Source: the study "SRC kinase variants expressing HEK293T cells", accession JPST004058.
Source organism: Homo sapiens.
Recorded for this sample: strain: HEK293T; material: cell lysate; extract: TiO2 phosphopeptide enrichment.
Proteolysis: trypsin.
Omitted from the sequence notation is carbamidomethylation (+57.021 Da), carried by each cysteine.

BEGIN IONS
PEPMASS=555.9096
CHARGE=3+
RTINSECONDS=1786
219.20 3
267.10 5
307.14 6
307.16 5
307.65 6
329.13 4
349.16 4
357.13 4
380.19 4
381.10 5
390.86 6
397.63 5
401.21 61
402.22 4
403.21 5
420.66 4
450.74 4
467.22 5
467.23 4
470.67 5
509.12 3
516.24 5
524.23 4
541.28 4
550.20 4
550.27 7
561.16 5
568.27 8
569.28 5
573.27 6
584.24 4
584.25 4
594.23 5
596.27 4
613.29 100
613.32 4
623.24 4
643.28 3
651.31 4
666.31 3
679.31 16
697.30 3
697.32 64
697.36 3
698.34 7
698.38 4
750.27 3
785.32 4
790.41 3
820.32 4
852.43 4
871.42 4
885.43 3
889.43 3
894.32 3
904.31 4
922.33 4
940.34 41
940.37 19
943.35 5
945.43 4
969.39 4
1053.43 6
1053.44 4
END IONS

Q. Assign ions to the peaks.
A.
401.21  y3 +PER
516.24  y4 +D
613.29  y5 +P
307.16  y5^2
969.39  y7 +Y[Phospho]I
380.19  b3 +HEL
467.23  b4 +S
568.27  b5 +T
697.32  b6 +E
349.16  b6^2
940.34  b7 +Y[Phospho]
470.67  b7^2
1053.43  b8 +I
596.27  y5-NH3
550.27  b5-H2O
679.31  b6-H2O
922.33  b7-H2O
561.16  int(STEY[Phospho])

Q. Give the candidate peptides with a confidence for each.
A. HELSTEY[Phospho]IPDPER [near certain]

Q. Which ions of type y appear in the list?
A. y3, y4, y5 and y7.

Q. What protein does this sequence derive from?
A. Protein RRP5 homolog (PDCD11, Q14690), residues 572 to 584.